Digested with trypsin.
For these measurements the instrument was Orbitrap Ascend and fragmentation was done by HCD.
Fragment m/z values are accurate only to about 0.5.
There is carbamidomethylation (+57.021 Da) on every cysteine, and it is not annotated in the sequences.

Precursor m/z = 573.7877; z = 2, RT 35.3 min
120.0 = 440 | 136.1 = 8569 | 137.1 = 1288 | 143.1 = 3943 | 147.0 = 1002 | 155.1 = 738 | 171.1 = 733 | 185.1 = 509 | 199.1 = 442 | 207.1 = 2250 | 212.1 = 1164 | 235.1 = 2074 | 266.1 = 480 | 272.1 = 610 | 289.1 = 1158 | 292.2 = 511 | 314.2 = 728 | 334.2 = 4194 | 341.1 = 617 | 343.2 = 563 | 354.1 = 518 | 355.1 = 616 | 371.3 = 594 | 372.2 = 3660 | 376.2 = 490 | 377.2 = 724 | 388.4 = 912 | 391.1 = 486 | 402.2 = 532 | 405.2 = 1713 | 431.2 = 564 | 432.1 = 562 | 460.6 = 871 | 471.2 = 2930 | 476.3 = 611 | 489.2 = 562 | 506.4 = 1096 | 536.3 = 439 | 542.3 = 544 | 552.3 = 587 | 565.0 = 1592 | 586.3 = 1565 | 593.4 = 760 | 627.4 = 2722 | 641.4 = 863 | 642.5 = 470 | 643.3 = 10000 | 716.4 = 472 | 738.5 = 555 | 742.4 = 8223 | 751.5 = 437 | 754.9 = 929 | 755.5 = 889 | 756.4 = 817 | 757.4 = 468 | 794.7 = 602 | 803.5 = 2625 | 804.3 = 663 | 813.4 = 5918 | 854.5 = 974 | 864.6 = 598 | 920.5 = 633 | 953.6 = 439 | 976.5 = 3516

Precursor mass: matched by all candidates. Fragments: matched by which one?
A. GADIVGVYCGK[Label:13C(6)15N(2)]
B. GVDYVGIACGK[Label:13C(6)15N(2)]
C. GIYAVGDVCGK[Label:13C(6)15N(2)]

C (GIYAVGDVCGK[Label:13C(6)15N(2)]).

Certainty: 99%
Explained peaks: 155.1 y1 | 212.1 y2 | 372.2 y3 | 471.2 y4 | 586.3 y5 | 643.3 y6 | 742.4 y7 | 813.4 y8 | 976.5 y9 | 171.1 b2 | 334.2 b3 | 405.2 b4 | 354.1 y3-H2O | 355.1 y3-NH3 | 143.1 a2 | 377.2 a4 | 476.3 a5 | 565.0 parent-H2O(2+) | 136.1 Imm-Y